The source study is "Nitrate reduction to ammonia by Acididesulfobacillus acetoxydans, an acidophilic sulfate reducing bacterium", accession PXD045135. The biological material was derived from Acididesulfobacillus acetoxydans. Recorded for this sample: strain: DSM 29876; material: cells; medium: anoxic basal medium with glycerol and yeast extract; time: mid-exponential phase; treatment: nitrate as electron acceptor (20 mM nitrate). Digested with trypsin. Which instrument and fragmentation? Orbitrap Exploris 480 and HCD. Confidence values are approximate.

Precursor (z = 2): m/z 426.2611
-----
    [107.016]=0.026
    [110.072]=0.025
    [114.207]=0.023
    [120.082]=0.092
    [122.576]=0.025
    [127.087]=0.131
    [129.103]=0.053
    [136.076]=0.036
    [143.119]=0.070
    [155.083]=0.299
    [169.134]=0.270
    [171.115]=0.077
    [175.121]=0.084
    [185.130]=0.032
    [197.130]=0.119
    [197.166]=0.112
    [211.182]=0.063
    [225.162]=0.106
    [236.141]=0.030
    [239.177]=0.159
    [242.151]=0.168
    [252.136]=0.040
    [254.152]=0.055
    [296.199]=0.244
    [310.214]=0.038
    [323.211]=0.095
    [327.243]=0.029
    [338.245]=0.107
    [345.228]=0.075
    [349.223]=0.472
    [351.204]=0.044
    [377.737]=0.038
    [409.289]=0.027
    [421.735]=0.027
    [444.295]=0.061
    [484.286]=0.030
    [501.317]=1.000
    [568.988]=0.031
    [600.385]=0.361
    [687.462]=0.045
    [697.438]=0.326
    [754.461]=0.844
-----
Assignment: PGPVGVVAR - 99%
Molecular formula: C38H66N12O10 | Bond coverage: 7 of 8 | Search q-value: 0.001 | Organism: Acididesulfobacillus acetoxydans | Peptide ends: one end was not made by the enzyme
Assignments:
175.12  y1
345.23  y3
444.30  y4
501.32  y5
600.39  y6
697.44  y7
349.22  y7^2
754.46  y8
377.74  y8^2
155.08  b2
252.14  b3
351.20  b4
484.29  y5-NH3
127.09  a2
323.21  a4
143.12  internal VA-CO
169.13  internal PV-CO
171.12  internal VA
197.13  internal PV
254.15  internal GPV